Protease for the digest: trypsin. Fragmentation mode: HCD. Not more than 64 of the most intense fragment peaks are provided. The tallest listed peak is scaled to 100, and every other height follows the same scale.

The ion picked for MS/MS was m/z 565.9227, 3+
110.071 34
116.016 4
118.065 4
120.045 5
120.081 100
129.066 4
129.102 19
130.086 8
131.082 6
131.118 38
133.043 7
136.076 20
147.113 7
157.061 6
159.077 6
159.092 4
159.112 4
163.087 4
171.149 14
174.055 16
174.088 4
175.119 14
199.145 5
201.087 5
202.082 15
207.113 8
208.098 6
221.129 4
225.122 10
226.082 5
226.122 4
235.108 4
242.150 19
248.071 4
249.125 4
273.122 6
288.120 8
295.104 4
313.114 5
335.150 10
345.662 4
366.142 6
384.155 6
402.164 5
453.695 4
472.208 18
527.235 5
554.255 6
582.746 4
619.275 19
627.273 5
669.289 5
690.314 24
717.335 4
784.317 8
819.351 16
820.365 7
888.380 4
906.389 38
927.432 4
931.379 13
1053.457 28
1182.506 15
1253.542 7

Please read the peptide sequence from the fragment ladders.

Converting the precursor at m/z 565.9227 (3+) to neutral mass gives 1694.746 Da.

Start at 19.018 (water plus a proton) and follow the y series from the C-terminus:
y1 175.119: +156.101 = R
y2 335.150: +160.031 = C(+57.02)
y3 472.208: +137.058 = H
y4 619.275: +147.067 = F
y5 690.314: +71.039 = A
y6 819.351: +129.037 = E
y7 906.389: +87.038 = S
y8 1053.457: +147.068 = F
y9 1182.506: +129.049 = E
y10 1253.542: +71.036 = A
Mass difference, last y ion to MH+: 442.21 = a stretch that the mass alone does not identify

These singly charged ions give only part of the sequence: [442.21]AEFSEAFHC[Carbamidomethyl]R.

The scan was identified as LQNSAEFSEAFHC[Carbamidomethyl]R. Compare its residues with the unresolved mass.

442.21 = LQNS (calculated 442.218)
Its calculated mass is 1694.747 Da, and the precursor gives 1694.746.

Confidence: very high
Fragment annotation: 175.119 y1 +R | 335.150 y2 +C[Carbamidomethyl] | 472.208 y3 +H | 619.275 y4 +F | 690.314 y5 +A | 345.662 y5^2 | 819.351 y6 +E | 906.389 y7 +S | 453.695 y7^2 | 1053.457 y8 +F | 527.235 y8^2 | 1182.506 y9 +E | 1253.542 y10 +A | 627.273 y10^2 | 242.150 b2 +LQ | 888.380 y7-H2O | 582.746 y9-H2O^2 | 225.122 b2-NH3 | 131.082 int. SA-CO | 159.077 int. SA | 174.088 int. NS-CO | 201.087 int. AE | 202.082 int. NS | 207.113 int. FS-CO | 235.108 int. FS | 288.120 int. SAE | 402.164 int. NSAE | 110.071 imm. H | 120.081 imm. F | 133.043 imm. C(cam)